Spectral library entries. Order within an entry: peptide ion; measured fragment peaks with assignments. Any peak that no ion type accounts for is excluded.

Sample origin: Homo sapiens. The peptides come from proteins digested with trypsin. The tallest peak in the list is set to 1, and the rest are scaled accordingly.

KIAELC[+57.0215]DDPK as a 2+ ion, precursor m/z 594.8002
(147.1140, 0.15) (y1)
(226.1572, 0.12) (y2-H2O)
(242.1879, 0.03) (b2)
(244.1669, 1.00) (y2)
(296.1991, 0.02) (b3-NH3)
(314.1718, 0.02) (internal IAE)
(341.1827, 0.06) (y3-H2O)
(359.1935, 0.03) (y3)
(391.0952, 0.06) (internal C[+57.0215]DD)
(474.2111, 0.03) (y8++)
(504.1801, 0.05) (internal LC[+57.0215]DD)
(555.3531, 0.08) (b5)
(747.3403, 0.06) (y6)
(876.3798, 0.04) (y7)
(928.4156, 0.03) (b8-NH3)
(945.4411, 0.98) (b8)
(947.4191, 0.75) (y8)
(1060.5114, 0.21) (y9)
Est. probability: 99%

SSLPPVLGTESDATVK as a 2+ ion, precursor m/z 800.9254
(147.1121, 0.03) (y1)
(173.1275, 0.02) (internal SL-CO)
(197.1275, 0.01) (internal PV)
(201.1225, 0.02) (internal SL)
(270.1433, 0.04) (b3-H2O)
(294.1794, 0.03) (internal PPV)
(407.2634, 0.02) (internal LPPV)
(418.2632, 0.03) (y4)
(850.4036, 0.03) (y8)
(907.4308, 0.13) (y9)
(1020.5204, 0.09) (y10)
(1119.5800, 0.01) (y11)
(1216.6344, 0.18) (y12)
(1295.6742, 0.03) (y13-H2O)
(1313.6891, 1.00) (y13)
Est. probability: 99%